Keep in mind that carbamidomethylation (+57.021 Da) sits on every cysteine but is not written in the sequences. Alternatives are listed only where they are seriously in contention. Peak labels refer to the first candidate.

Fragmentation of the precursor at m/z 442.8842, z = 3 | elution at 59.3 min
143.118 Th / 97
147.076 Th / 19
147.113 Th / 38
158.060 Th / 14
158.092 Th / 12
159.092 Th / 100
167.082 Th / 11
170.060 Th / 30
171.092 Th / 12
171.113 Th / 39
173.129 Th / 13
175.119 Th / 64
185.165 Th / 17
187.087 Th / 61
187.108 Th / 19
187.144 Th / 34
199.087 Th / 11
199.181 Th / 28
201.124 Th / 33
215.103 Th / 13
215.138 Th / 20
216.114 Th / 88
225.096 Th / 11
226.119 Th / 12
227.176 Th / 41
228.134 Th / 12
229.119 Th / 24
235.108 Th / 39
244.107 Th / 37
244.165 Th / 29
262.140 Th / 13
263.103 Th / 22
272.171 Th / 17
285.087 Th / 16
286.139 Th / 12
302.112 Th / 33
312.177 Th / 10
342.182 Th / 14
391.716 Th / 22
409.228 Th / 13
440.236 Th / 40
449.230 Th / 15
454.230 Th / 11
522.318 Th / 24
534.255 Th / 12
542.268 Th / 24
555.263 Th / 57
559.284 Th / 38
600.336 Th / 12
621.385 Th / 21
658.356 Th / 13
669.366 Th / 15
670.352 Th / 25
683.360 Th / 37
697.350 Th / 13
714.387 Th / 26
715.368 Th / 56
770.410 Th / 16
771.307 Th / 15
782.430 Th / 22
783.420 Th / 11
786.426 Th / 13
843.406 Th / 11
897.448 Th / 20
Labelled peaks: {"y1-NH3": 158.092, "Imm-W": 159.092, "y1": 175.119, "a2": 216.114, "b2": 244.107, "y2": 312.177, "y5 2+": 342.182, "y6 2+": 391.716, "y3": 440.236, "y7 2+": 449.230, "y8 2+": 542.268, "y4": 555.263, "y5": 683.360, "y6": 782.430, "y7": 897.448}
Best match: GWWDVKDQHR 0.99
Modified residues: none; Calculated monoisotopic mass: 1325.6265 Da; Mass error: +3.2 ppm; Cleavages seen: 8 of 9; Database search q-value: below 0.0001; Neutral mass: 1325.631 Da

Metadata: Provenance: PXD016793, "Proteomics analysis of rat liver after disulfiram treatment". The sample was obtained from Rattus norvegicus. Sample conditions: strain: Sprague-Dawley; material: liver; treatment: disulfiram; dose: 100 mg/kg body weight; medium: standard diet; time: 12 weeks. The digesting enzyme was trypsin. The instrument was Q Exactive, and the fragmentation method was HCD.